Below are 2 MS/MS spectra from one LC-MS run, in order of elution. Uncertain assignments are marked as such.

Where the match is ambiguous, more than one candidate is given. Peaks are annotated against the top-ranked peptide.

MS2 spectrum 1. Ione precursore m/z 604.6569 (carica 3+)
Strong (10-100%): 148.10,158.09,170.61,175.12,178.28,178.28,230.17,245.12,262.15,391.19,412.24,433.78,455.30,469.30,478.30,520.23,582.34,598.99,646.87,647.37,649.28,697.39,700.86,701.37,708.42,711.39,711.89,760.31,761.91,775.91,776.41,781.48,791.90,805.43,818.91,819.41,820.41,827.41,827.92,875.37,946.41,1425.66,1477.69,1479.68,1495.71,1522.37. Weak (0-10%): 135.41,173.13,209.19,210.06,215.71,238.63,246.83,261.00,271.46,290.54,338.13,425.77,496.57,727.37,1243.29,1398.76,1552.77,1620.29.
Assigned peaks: 158.09: y1-17 | 175.12: y1 | 230.17: tag ion | 245.12: y2-17 | 262.15: y2 | 391.19: y3 | 412.24: b2 | 433.78: b4(2+) | 469.30: b5(2+) | 520.23: y4 | 582.34: b7(2+) | 646.87: b8(2+) | 647.37: b8(2+) iso1 | 649.28: y5 | 700.86: y10(2+) | 701.37: y10(2+) iso1 | 711.39: b9(2+) | 711.89: b9(2+) iso1 | 727.37: y11-18(2+) | 760.31: y6-18 | 775.91: b10(2+) | 776.41: b10(2+) iso1 | 875.37: y7 | 946.41: y8
Match: [+229.1629]-E[-18.0106]APK[+229.1629]APEEEESR, probability 85%
Modifications: a TMT 6/10/11-plex tag on the N-terminus, dehydration on E1 and a TMT 6/10/11-plex tag on K4; Monoisotopic mass: 1810.9467 Da; Precursor error: +1.2 ppm; Backbone bonds with an ion: 8 of 11; Precursor neutral mass: 1810.949 Da; Order taken from the database: E1-A2, P3-K4, P6-E7

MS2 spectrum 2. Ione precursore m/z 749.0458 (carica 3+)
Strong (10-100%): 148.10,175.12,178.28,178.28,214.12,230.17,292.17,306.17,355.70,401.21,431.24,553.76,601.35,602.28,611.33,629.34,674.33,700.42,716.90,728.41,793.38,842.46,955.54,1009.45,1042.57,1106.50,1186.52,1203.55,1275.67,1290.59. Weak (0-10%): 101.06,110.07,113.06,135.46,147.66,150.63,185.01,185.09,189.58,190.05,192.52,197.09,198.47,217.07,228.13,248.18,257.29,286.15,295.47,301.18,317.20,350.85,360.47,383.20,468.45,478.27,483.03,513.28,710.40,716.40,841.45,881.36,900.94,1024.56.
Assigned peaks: no assignments
Match: unknown
Precursor neutral mass: 2244.116 Da

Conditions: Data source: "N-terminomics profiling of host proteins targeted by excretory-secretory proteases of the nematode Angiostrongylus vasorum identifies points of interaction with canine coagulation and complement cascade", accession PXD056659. Organisms in this study: Canis lupus familiaris and Angiostrongylus vasorum. Conditions of this sample: material: serum; health: healthy; tmt channels: Angiostrongylus vasorum ESP-treated and PBS control, 5 dogs each; extract: post-polymer N-terminal peptides (TAILS). Enzyme: trypsin. Fragment spectra were generated by HCD and measured on Orbitrap Fusion Lumos.